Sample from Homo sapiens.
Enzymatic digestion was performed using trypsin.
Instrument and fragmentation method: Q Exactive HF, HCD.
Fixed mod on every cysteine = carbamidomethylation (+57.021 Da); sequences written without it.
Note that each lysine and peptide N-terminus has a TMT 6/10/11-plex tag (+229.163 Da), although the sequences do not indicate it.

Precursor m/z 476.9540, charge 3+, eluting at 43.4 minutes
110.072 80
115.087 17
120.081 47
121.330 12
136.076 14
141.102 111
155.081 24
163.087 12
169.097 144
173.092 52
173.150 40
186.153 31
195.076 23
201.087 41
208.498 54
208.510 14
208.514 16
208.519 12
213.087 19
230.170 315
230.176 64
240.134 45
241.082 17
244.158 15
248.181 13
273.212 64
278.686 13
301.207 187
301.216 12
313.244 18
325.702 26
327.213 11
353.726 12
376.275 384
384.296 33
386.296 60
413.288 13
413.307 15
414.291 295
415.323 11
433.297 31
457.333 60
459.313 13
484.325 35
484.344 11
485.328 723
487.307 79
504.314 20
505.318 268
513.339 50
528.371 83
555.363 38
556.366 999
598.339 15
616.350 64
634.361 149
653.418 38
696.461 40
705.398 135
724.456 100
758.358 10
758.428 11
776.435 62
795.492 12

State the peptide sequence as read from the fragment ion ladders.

With a charge of 3+, the precursor at m/z 476.9540 amounts to 1427.840 Da as a neutral molecule.

y-ion series, C-terminus onward, starting at 19.018 (water plus a proton):
y1 376.275: +357.257 = K(+229.16)
y2 505.318: +129.043 = E
y3 634.361: +129.043 = E
y4 705.398: +71.037 = A
y5 776.435: +71.037 = A
Mass difference, last y ion to MH+: 652.41 = an unresolved gap

b series, read from the N-terminus, beginning at a proton (1.007):
b1 301.207: +300.200 = A with the terminal +229.16
b2 414.291: +113.084 = L/I
b3 485.328: +71.037 = A
b4 556.366: +71.038 = A
b5 653.418: +97.052 = P
b6 724.456: +71.038 = A
b7 795.492: +71.036 = A
The gap from the last b ion to the whole peptide (MH+, less water) is 615.34, which corresponds to an unresolved gap

Match = ALAAPAAEEK, mass (calc.) = 1427.839 Da. The ladders do not distinguish L from I.

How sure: confident
Annotation: y1 (376.275) | y2 (505.318) | y3 (634.361) | y4 (705.398) | y5 (776.435) | b1 (301.207) | b2 (414.291) | b3 (485.328) | b4 (556.366) | b5 (653.418) | b6 (724.456) | b7 (795.492) | y2-H2O (487.307) | y2-H2O^2 (244.158) | y3-H2O (616.350) | y5-H2O (758.428) | a1 (273.212) | a2 (386.296) | a3 (457.333) | a4 (528.371) | a6 (696.461) | int AP-CO (141.102) | int AP (169.097) | int AE-CO (173.092) | int AE (201.087) | int AAP (240.134) | cleaved tag (230.170)